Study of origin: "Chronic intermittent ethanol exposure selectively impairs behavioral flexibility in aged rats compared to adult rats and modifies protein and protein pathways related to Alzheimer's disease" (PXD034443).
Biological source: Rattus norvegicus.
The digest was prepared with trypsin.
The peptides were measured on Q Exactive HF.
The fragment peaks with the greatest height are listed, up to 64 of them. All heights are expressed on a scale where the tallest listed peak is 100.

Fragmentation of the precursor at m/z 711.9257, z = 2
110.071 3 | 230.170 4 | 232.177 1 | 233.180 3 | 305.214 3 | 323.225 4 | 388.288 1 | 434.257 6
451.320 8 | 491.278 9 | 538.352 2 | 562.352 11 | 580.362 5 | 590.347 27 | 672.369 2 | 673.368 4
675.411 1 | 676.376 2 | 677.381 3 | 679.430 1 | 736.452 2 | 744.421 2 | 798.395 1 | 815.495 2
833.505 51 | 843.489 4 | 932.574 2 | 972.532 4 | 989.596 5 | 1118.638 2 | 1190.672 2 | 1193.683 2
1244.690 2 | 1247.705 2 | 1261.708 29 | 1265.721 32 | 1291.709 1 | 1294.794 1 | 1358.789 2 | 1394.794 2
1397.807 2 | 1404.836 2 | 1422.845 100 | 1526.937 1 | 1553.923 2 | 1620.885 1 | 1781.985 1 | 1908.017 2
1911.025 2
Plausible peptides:
- [+304.2071]-EGVPGVEK[+304.2071] | high
Elemental formula: C51[13C]14H109N11[15N]4O19; Monoisotopic mass: 1421.8375 Da; Error: -0.5 ppm; Bonds covered: 7 of 7; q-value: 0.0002; Protein match: AP-3 complex subunit delta-1 (Ap3d1, F7F0K5); Residues: 829-836; Protein's organism: Rattus norvegicus; Measured neutral mass: 1421.837 Da; Order taken from the database: none
Matched peaks: 305.214 = tag ion; 434.257 = b1; 451.320 = y1; 491.278 = b2; 562.352 = a3; 580.362 = y2; 590.347 = b3; 679.430 = y3; 736.452 = y4; 744.421 = b5; 815.495 = y5-H2O; 833.505 = y5; 843.489 = b6; 932.574 = y6; 972.532 = b7; 989.596 = y7; 1422.845 = precursor